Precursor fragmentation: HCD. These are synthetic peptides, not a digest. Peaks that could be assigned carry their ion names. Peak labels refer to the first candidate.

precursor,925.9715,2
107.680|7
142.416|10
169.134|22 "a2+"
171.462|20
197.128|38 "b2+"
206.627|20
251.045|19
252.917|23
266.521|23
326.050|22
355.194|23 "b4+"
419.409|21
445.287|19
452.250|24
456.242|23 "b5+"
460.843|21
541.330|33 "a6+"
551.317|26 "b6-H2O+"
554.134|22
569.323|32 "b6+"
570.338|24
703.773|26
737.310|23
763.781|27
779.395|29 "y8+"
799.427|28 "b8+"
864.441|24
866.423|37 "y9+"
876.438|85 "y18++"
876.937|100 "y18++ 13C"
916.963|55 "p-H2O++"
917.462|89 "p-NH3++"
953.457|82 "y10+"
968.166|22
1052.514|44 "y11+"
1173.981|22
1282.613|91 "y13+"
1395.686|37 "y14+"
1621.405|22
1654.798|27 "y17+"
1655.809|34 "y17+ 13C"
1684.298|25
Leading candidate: VPTGTITEVSSTGVNSSSK
Posterior probability: 0.99
Could also be: -
Modified residues: none
Calculated monoisotopic mass: 1849.9269 Da
Precursor mass error: +0.8 ppm
Backbone bonds with an ion: 9 of 18